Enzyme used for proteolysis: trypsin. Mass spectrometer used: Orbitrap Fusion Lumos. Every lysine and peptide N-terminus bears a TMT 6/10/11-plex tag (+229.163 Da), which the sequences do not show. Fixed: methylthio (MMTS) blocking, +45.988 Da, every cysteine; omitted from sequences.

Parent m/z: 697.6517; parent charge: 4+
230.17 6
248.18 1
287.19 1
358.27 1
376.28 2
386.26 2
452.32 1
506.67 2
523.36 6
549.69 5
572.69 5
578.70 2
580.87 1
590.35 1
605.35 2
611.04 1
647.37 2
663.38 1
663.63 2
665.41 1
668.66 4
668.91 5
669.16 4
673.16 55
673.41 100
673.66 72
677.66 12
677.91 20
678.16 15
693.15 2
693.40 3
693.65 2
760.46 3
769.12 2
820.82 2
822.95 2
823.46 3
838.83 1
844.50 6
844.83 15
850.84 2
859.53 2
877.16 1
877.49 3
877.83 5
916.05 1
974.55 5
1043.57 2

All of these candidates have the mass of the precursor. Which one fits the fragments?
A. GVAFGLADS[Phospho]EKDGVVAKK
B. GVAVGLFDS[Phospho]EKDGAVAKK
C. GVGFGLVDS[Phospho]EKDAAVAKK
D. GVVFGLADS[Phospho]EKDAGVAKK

C (GVGFGLVDS[Phospho]EKDAAVAKK). For the b and y ions, the match counts are 4 for A, 4 for B, 14 for C and 4 for D.

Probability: 0.99
Fragment matches: 376.28 is y1+, 452.32 is y4++, 523.36 is y6++, 580.87 is y7++, 506.67 is y8+++, 549.69 is y9+++, 605.35 is y10+++, 287.19 is b1+, 386.26 is b2+, 590.35 is b4+, 647.37 is b5+, 760.46 is b6+, 859.53 is b7+, 974.55 is b8+, 916.05 is y11-H3PO4++, 1043.57 is b9-H3PO4+, 822.95 is b12-H3PO4++, 358.27 is a2+, 673.16 is p-H3PO4++++, 693.15 is p-H2O++++, 693.40 is p-NH3++++, 230.17 is cleaved tag, 673.41 is p-H3PO4++++ M+1, 673.66 is p-H3PO4++++ M+2, 693.65 is p-NH3++++ M+1, 823.46 is b12-H3PO4++ M+1